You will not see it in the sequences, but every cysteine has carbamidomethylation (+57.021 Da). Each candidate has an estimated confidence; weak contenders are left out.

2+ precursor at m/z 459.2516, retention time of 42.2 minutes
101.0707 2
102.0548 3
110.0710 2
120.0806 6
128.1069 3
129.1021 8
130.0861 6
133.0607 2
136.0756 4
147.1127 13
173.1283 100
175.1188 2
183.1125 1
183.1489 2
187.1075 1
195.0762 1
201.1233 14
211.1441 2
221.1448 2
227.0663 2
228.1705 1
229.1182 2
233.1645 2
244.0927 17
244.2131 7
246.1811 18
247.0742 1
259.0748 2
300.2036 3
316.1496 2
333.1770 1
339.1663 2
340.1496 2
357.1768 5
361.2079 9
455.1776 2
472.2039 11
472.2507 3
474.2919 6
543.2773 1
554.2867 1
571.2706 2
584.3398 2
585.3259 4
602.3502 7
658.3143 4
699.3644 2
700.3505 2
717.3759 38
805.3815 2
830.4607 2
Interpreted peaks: 101.07: imm. Q | 129.10: y1-H2O | 130.09: y1-NH3 | 147.11: y1 | 173.13: a2 | 183.11: b2-H2O | 201.12: b2 | 228.17: y2-H2O | 229.12: internal LD | 244.09: internal DQ | 246.18: y2 | 316.15: b3 | 357.18: internal LDQ | 361.21: y3 | 472.20: internal DQID | 474.29: y4 | 584.34: y5-H2O | 585.33: y5-NH3 | 602.35: y5 | 699.36: y6-H2O | 700.35: y6-NH3 | 717.38: y6 | 830.46: y7
Proposed peptides:
1) SLDQIDVK	99%
Mods: none | Elemental formula: C39H68N10O15 | Precursor mass error: +2.3 ppm | Share of listed intensity explained: 81% | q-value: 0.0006 | From protein: Phosphoglycerate kinase (EHI_188180, C4M192) | Location: 7-14 | Order not fixed by the main ion series: none

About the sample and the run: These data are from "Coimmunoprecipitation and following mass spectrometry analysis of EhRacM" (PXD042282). The sample material stems from Entamoeba histolytica HM-1:IMSS. The sample: strain: HM-1:IMSS; material: trophozoites; genotype: empty vector (pEhEx-HA mock); treatment: DSP crosslinking; medium: BIS medium; extract: anti-HA co-immunoprecipitation eluate. Protein digestion was performed with trypsin. The mass spectrometer was Orbitrap Fusion Lumos.